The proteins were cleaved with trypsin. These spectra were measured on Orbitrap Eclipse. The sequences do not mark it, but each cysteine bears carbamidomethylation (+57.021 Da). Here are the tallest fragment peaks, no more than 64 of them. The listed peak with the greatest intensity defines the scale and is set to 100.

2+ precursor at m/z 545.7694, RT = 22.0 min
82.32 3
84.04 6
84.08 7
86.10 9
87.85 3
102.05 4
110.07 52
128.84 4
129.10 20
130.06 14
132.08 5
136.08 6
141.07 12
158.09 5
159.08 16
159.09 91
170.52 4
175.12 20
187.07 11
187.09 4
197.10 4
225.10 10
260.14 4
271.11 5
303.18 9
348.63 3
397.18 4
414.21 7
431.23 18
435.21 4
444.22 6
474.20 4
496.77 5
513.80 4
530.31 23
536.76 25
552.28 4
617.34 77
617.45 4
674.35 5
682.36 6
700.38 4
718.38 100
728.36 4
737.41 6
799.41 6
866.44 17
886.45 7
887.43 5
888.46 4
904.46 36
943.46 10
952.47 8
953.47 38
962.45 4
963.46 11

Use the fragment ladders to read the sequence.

The precursor m/z of 545.7694 at charge 2+ translates to a neutral mass of 1089.524 Da.

y ladder, read from the C-terminal end, beginning with water plus a proton (19.018):
y1 175.12: +156.10 = R
y2 303.18: +128.06 = Q
y3 431.23: +128.05 = Q
y4 530.31: +99.08 = V
y5 617.34: +87.03 = S
y6 718.38: +101.04 = T
y7 904.46: +186.08 = W
Subtract the last y ion from the whole peptide (MH+): 186.07 = a gap that may be W, or A + D, or E + G (this step gives no order)

Beginning at a proton (1.007), read the b ions from the N-terminus:
b 187.07: +186.06 = a gap that may be W, or A + D, or E + G (this step gives no order)
b 474.20: +287.13 = a gap that may be M + R, or T + W (this step gives no order)

Partial sequence: {186.06}WTSVQQR.

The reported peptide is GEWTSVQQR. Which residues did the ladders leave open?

186.06 Da is GE, whose residues add up to 186.064.
The whole peptide comes to 1089.520 Da, against 1089.524 measured.

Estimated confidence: 99%
What each peak is: 84.04 Imm-E-H2O; 102.05 Imm-E; 158.09 y1-NH3; 159.08 a2; 159.09 Imm-W; 175.12 y1; 187.07 b2; 303.18 y2; 414.21 y3-NH3; 431.23 y3; 444.22 y7-NH3 2+; 474.20 b4; 530.31 y4; 536.76 precursor-H2O 2+; 617.34 y5; 718.38 y6; 886.45 y7-H2O; 887.43 y7-NH3; 904.46 y7